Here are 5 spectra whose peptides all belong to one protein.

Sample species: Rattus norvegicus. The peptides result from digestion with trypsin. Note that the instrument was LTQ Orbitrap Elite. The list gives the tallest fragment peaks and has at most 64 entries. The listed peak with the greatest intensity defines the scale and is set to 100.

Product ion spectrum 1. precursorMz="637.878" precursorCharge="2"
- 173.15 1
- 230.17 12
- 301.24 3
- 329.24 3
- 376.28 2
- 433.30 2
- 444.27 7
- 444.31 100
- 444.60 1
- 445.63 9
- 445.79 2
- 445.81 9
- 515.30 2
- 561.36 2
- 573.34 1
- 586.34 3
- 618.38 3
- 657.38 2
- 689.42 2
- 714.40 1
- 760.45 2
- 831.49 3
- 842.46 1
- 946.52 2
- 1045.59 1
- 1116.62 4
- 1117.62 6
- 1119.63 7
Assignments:
230.17 cleaved tag
301.24 a1
329.24 b1
376.28 y1
433.30 y2
515.30 b3
561.36 y3
586.34 b4
618.38 y4
657.38 b5
689.42 y5
714.40 b6
760.45 y6
831.49 y7
842.46 b7
946.52 y8
Peptide matches:
- [+229.1629]-VDAAAGQGK[+229.1629] (high, 99%)

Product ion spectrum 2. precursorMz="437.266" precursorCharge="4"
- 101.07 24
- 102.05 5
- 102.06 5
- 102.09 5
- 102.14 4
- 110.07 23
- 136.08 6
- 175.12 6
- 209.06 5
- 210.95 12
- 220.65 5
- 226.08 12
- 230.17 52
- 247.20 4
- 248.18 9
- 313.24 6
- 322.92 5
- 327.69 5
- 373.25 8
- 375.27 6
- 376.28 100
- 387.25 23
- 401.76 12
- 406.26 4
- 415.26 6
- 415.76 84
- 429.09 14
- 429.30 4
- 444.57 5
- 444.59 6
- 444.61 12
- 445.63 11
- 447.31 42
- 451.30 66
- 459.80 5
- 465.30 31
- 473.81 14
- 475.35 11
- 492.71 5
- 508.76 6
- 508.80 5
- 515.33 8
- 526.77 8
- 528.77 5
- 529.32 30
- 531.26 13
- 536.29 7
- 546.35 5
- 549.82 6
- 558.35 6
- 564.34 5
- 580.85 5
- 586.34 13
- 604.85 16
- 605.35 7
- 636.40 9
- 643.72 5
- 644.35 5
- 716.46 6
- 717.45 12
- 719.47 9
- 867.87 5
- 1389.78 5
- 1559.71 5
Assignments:
101.07 Q immonium
102.05 E immonium
230.17 cleaved tag
376.28 y1
387.25 b3++
415.76 b4++
429.30 y2-H2O
447.31 y2
465.30 b5++
529.32 b6++
558.35 y3-NH3
586.34 b7++
Peptide matches:
- [+229.1629]-K[+229.1629]GEGVQNQAK[+229.1629] (high, 99%)

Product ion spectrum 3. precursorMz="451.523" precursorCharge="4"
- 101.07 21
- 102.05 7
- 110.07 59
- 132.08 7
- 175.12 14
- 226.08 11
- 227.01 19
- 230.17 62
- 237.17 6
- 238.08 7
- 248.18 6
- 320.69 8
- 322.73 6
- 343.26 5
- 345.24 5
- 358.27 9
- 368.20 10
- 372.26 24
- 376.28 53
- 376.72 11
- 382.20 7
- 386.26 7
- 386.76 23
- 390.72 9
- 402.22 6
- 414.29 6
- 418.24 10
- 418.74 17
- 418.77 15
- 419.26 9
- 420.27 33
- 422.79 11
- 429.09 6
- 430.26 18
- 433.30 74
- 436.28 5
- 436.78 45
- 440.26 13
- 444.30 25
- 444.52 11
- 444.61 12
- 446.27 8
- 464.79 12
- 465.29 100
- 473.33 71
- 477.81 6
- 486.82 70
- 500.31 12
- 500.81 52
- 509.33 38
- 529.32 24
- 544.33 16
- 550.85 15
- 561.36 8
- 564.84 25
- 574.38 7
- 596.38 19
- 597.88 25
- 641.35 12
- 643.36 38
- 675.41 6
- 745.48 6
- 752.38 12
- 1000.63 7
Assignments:
101.07 Q immonium
102.05 E immonium
230.17 cleaved tag
322.73 b2++
358.27 y1-H2O
372.26 b3++
376.28 y1
433.30 y2
436.78 b4++
465.29 b5++
500.81 b6++
544.33 y3-NH3
561.36 y3
564.84 b7++
Peptide matches:
- [+229.1629]-K[+229.1629]GVEGAQNQGK[+229.1629] (high, 99%)

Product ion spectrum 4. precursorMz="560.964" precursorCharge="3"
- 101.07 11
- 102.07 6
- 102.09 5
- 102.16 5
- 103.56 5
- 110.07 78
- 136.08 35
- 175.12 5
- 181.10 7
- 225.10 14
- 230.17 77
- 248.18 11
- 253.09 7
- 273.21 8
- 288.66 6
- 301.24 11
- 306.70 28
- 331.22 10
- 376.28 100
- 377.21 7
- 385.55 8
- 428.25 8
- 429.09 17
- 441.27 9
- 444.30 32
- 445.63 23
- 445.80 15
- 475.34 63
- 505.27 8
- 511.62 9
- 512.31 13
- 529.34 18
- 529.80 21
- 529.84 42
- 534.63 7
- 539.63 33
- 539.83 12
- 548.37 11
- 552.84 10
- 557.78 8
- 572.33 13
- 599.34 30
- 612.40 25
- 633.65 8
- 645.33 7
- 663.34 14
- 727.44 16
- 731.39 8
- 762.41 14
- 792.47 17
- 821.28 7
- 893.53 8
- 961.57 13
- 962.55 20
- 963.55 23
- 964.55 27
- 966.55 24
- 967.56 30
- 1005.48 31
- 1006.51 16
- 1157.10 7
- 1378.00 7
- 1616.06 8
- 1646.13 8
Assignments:
101.07 Q immonium
110.07 H immonium
136.08 Y immonium
230.17 cleaved tag
306.70 y3++
376.28 y1
377.21 b1
428.25 y5++
441.27 b2-CH4SO
475.34 y2
505.27 b2
512.31 b3-CH4SO
539.63 precursor-CH4SO+++
599.34 b4-CH4SO
612.40 y3
663.34 b4
1005.48 b7-CH4SO
Peptide matches:
- [+229.1629]-M[+15.9949]QASYQDHVK[+229.1629] (high, 99%)

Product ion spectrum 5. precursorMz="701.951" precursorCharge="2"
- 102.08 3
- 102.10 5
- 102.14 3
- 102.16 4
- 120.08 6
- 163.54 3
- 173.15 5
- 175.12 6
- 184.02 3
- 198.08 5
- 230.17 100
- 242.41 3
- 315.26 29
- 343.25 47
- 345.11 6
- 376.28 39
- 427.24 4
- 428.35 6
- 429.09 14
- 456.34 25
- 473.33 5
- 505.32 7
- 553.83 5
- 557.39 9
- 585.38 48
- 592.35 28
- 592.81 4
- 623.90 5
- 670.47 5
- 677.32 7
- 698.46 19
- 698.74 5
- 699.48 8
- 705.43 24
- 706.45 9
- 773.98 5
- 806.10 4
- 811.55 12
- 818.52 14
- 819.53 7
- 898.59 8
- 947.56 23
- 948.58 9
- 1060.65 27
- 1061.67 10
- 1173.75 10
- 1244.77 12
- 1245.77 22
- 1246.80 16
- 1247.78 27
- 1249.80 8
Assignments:
230.17 cleaved tag
315.26 a1
343.25 b1
376.28 y1
428.35 a2
456.34 b2
505.32 y2
557.39 a3
585.38 b3
592.35 y3
670.47 a4
698.46 b4
705.43 y4
811.55 b5
818.52 y5
947.56 y6
1060.65 y7
Peptide matches:
- [+229.1629]-LIEILSEK[+229.1629] (high, 99%)

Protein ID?
Ribosome-binding protein 1 (Rrbp1, F1M853).

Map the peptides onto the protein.
KGEGVQNQAK (220-229), KGVEGAQNQGK (360-370), VDAAAGQGK (642-650), LIEILSEK (720-727), MQASYQDHVK (812-821).

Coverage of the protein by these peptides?
They cover 3% of the protein, 48 of its 1453 residues.